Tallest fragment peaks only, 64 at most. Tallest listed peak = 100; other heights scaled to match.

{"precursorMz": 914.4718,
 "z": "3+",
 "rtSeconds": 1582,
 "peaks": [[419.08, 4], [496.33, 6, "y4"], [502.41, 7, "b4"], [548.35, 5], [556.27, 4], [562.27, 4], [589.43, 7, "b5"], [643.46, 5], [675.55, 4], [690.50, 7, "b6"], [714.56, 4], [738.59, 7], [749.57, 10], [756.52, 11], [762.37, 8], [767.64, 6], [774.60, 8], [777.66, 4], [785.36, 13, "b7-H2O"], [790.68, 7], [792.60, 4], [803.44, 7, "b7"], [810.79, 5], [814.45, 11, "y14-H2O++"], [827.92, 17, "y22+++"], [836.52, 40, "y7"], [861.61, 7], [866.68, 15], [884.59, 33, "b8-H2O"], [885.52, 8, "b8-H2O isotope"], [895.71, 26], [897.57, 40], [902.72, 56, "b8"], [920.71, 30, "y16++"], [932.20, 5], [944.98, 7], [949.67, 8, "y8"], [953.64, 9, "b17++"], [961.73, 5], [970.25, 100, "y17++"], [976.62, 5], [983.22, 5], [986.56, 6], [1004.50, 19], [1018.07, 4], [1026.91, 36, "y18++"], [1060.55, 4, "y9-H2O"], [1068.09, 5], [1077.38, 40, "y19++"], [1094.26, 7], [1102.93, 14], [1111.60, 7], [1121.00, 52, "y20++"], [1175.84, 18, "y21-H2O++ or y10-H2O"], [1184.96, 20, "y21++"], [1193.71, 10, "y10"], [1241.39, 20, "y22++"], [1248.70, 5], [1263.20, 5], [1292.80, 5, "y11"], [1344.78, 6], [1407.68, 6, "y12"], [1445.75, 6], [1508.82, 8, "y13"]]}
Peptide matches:
1. FLLQSTIVPPHTDVDELPQDTFTK (high)
Modifications: none
Calculated mass: 2740.3960 Da
Precursor mass error: -0.9 ppm
Bond coverage: 14 of 23
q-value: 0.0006
Organism: Arabidopsis thaliana
Residues the ladder does not order: F1-L2, P9-H11, D15-E16, P18-D20, T21-K24

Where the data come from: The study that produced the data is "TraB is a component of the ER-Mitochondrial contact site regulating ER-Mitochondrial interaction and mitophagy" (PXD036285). The biological material was derived from Arabidopsis thaliana. The sample: material: cell suspension culture; strain: PSB-D. Proteins were cut into peptides with trypsin. Run on LTQ Orbitrap Velos. MS2 resolution: low (0.5 m/z tolerance).